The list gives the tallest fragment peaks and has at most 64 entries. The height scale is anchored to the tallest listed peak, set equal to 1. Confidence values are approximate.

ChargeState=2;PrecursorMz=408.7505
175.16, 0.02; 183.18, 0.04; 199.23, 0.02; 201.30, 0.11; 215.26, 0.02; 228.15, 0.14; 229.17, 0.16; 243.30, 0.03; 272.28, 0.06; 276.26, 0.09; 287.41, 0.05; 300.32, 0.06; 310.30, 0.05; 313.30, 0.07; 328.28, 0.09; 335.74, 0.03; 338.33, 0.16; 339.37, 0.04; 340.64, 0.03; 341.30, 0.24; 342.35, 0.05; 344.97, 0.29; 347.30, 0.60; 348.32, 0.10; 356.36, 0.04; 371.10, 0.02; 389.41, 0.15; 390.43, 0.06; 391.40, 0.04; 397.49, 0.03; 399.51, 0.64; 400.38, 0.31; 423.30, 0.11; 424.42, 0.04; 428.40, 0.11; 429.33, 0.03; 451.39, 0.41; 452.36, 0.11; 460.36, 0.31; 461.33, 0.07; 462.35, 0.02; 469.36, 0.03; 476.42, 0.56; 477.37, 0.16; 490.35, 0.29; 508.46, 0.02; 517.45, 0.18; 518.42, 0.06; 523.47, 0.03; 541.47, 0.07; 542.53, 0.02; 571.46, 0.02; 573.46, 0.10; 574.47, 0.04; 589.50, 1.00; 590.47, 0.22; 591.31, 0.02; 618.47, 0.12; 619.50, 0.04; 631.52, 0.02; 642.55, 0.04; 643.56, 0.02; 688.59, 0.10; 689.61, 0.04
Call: GAVLSLTR - 99%
PTMs: none
Monoisotopic mass: 815.4865 Da
Error: -0.1 ppm
Explained intensity: 49%
Backbone bonds with an ion: 6 of 7
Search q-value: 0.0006
Protein's organism: Selaginella moellendorffii
Measured neutral mass: 815.486 Da
Order not shown by the fragments: G1-A2
Assigned peaks: 175.16 -> y1; 228.15 -> b3; 276.26 -> y2; 341.30 -> b4; 344.97 -> y6^2; 389.41 -> y3; 390.43 -> y3+i; 399.51 -> precursor-H2O^2; 428.40 -> b5; 429.33 -> b5+i; 476.42 -> y4; 477.37 -> y4+i; 523.47 -> b6-H2O; 541.47 -> b6; 542.53 -> b6+i; 571.46 -> y5-H2O; 589.50 -> y5; 590.47 -> y5+i; 642.55 -> b7; 643.56 -> b7+i; 688.59 -> y6; 689.61 -> y6+i

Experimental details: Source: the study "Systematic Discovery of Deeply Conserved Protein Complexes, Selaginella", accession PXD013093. Organism(s): Selaginella moellendorffii. Proteins were cut into peptides with trypsin. Mass spectrometer used: Orbitrap Fusion Lumos. Expect fragment mass errors of up to 0.5 m/z.